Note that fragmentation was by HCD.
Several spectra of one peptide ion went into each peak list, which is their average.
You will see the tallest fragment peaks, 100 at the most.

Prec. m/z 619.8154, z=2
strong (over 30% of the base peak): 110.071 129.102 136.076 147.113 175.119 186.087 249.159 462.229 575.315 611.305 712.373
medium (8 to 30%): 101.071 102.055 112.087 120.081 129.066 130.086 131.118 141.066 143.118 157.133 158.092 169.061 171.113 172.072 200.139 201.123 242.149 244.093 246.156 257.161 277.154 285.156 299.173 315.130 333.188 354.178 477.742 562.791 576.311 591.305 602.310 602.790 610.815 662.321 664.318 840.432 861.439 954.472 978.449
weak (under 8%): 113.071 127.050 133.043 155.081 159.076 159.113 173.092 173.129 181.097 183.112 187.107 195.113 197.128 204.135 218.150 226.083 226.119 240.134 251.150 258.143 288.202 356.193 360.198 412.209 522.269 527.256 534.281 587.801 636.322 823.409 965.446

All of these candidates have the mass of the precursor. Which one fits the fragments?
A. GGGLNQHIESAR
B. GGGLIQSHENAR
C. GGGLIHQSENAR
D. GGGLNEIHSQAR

GGGLNQHIESAR (A). Matched b and y fragment ions: 16 for A, 10 for B, 10 for C and 11 for D.

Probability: 99%
Peak annotations: y1 = 175.119 | imm H = 110.071 | prec-NH3(2+) = 611.305 | y6 = 712.373 | y5 = 575.315 | y4 = 462.229 | imm Q = 101.071 | y8 = 954.472 | a4 = 257.161 | y3 = 333.188 | prec-H2O(2+) = 610.815 | y7 = 840.432 | y1-NH3 = 158.092 | y8(2+) = 477.742 | b4 = 285.156 | y10(2+) = 562.791 | y11(2+) = 591.305 | y5 13C = 576.311 | b7 = 664.318 | imm E = 102.055 | b3 = 172.072 | imm R-NH3 = 112.087 | y2 = 246.156 | a7 = 636.322 | y7-NH3(2+) = 412.209 | b6 = 527.256 | y7-NH3 = 823.409 | y9(2+) = 534.281 | internal LNQ = 356.193